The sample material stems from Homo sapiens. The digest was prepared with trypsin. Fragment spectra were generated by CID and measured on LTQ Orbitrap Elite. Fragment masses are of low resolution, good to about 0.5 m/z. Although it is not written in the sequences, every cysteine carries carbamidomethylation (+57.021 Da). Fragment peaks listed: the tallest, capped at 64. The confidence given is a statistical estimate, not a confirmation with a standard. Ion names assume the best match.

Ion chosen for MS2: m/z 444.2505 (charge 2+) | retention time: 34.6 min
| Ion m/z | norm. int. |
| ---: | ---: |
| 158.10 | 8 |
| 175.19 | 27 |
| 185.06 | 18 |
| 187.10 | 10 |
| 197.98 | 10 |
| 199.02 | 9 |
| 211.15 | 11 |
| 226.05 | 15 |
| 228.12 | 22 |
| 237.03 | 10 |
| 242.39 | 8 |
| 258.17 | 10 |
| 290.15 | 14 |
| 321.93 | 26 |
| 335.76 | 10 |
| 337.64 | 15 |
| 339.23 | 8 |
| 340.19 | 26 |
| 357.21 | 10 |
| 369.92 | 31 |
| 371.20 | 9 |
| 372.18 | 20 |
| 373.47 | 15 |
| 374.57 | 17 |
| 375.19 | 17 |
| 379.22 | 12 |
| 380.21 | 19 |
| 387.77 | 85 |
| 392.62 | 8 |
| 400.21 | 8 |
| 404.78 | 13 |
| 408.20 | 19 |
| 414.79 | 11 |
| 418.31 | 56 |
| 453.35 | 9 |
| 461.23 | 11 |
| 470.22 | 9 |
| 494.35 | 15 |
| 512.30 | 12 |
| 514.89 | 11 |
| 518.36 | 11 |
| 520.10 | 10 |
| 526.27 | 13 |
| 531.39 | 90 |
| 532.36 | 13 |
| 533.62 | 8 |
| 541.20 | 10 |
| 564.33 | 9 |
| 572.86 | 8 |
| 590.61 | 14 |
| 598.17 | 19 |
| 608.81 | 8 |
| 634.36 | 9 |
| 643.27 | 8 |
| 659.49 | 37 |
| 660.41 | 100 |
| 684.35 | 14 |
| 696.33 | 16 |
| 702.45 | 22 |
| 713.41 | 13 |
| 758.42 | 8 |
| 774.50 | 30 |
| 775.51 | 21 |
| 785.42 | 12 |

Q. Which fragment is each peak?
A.
* 175.19 = y1
* 290.15 = y2
* 418.31 = y3
* 531.39 = y4
* 660.41 = y5
* 774.50 = y6
* 387.77 = y6 2+
* 228.12 = b2
* 357.21 = b3
* 470.22 = b4
* 713.41 = b6
* 158.10 = y1-NH3
* 400.21 = y3-H2O
* 211.15 = b2-NH3
* 339.23 = b3-H2O
* 340.19 = b3-NH3
* 532.36 = y4 M+1

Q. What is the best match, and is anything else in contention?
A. LNEIKDR (confident)

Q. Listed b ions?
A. b2, b3, b4 and b6.

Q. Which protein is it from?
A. Complement component C8 beta chain (C8B, P07358), residues 407 to 413.

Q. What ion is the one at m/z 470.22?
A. The peak at m/z 470.22 is b4: the first 4 residues (LNEI), charge 1+.